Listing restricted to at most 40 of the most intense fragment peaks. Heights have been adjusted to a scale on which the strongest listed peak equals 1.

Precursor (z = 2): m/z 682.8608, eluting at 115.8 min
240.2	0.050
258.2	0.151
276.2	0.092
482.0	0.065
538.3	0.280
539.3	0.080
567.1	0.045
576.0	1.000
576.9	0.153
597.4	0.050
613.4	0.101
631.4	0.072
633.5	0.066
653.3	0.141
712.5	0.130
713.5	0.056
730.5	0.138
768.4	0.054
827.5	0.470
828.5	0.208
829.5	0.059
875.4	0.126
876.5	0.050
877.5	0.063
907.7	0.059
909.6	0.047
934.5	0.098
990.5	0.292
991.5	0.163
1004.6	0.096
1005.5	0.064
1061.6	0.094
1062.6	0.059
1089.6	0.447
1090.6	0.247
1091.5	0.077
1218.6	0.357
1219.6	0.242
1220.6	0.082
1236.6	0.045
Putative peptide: VDLLRDDYVEK
Probability correct: 0.99
Modifications: none
Elemental formula: C60H97N15O21
Backbone bonds with an ion: 8 of 10
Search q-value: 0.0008
Protein's organism: Arabidopsis thaliana
Measured neutral mass: 1363.707 Da
Termini: one end was not made by the enzyme
Order not fixed by the main ion series: L3-R5
Matched peaks: 276.2 (y2) | 538.3 (y4) | 653.3 (y5) | 768.4 (y6) | 576.0 (y9^2) | 633.5 (y10^2) | 597.4 (b5) | 712.5 (b6) | 827.5 (b7) | 990.5 (b8) | 1089.6 (b9) | 1218.6 (b10) | 258.2 (y2-H2O) | 1061.6 (a9) | 539.3 (y4 isotope) | 713.5 (b6 isotope) | 828.5 (b7 isotope) | 991.5 (b8 isotope) | 1090.6 (b9 isotope) | 1219.6 (b10 isotope)

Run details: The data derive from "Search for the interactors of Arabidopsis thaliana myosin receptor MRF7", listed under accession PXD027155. This one is from Arabidopsis thaliana. For digestion, trypsin was used. The peptide ions were fragmented by CID; the mass spectrometer was LTQ Orbitrap Velos. Fragment masses are of low resolution, good to about 0.5 m/z.